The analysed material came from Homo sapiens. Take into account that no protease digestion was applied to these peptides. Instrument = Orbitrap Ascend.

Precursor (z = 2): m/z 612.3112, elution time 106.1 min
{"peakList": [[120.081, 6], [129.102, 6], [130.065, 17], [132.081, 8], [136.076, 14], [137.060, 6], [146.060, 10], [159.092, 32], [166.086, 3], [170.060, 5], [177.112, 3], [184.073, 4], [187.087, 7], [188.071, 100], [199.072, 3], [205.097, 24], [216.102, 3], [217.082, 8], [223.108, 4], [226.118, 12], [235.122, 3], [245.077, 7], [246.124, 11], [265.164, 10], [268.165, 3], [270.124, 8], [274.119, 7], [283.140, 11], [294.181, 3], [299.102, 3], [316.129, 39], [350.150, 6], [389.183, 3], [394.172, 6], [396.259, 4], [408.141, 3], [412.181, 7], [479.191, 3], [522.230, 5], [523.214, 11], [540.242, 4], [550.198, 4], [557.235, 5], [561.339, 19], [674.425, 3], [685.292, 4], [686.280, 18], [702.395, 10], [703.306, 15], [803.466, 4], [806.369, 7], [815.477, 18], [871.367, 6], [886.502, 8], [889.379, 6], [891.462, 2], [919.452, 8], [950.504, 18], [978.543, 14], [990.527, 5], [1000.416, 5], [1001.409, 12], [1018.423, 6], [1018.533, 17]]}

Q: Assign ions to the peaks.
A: imm(F) 120.081 | imm(W) 159.092 | y1 166.086 | a2 246.124 | b2 274.119 | y2 294.181 | b4 550.198 | y5 561.339 | y6 674.425 | y7 803.466 | y8-CH4SO 886.502 | y8 950.504

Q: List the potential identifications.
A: SWM[+15.9949]ELPGLKF
Est. probability: 98%
Looks chimeric with: DEYIERLVW/2 at m/z 611.81, with y1 205.097 | b2 245.077 | b3 408.141 | y5 702.395 | b6 806.369 | y6 815.477 | b7 919.452 | y7 978.543